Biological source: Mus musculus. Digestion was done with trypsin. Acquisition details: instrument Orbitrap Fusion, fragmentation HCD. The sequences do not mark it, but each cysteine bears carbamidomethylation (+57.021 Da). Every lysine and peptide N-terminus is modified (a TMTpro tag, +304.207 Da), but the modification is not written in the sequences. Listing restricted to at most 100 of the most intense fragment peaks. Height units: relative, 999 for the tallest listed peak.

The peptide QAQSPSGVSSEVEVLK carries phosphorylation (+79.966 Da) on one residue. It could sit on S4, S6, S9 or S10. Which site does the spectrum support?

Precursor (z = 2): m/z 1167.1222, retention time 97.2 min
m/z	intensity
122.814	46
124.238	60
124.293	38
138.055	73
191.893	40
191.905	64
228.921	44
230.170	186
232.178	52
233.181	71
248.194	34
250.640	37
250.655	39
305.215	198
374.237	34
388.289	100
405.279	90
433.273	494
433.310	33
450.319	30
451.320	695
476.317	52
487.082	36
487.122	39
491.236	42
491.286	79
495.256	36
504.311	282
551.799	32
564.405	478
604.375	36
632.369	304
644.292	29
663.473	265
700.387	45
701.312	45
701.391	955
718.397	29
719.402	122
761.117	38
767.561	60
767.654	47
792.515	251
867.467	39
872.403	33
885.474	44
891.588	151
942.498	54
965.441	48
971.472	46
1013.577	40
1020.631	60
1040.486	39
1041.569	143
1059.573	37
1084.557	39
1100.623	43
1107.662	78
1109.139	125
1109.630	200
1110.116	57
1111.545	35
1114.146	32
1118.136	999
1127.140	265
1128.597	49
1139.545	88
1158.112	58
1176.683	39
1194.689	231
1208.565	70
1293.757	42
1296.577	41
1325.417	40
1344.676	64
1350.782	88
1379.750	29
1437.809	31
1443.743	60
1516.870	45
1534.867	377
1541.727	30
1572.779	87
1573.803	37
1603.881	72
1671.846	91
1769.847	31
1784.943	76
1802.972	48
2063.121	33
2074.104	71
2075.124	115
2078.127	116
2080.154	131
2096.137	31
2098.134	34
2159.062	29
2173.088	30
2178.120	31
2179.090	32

Looking at y11 at 1437.809 and y12 at 1534.867, the match is with S4, not with S6. It is S4, and not S9, that fits y8 at 1194.689, y10 at 1350.782 and y12 at 1534.867. ion(s): y8 at 1194.689, y10 at 1350.782 and y12 at 1534.867 | fits: S4 | does not fit: S10. The modification resides on S4; written in full, QAQS[Phospho]PSGVSSEVEVLK.

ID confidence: 98%
Peaks accounted for: {"451.320": "y1", "564.405": "y2", "663.473": "y3", "792.515": "y4", "891.588": "y5", "1020.631": "y6", "1107.662": "y7", "1194.689": "y8", "1293.757": "y9", "1350.782": "y10", "1437.809": "y11", "719.402": "y11++", "1534.867": "y12", "433.273": "b1", "504.311": "b2", "632.369": "b3", "1040.486": "b7", "1139.545": "b8", "1541.727": "b12", "1769.847": "b14", "433.310": "y1-H2O", "1176.683": "y8-H2O", "1516.870": "y12-H2O", "1603.881": "y13-H3PO4", "1802.972": "y15-H3PO4", "701.391": "b4-H3PO4", "885.474": "b6-H3PO4", "965.441": "b6-H2O", "942.498": "b7-H3PO4", "1041.569": "b8-H3PO4", "1128.597": "b9-H3PO4", "1208.565": "b9-H2O", "1296.577": "b10-NH3", "1344.676": "b11-H3PO4", "1443.743": "b12-H3PO4", "1572.779": "b13-H3PO4", "1671.846": "b14-H3PO4", "1784.943": "b15-H3PO4", "405.279": "a1", "476.317": "a2", "604.375": "a3", "1111.545": "a8", "1118.136": "parent-H3PO4++", "1158.112": "parent-H2O++", "305.215": "whole tag"}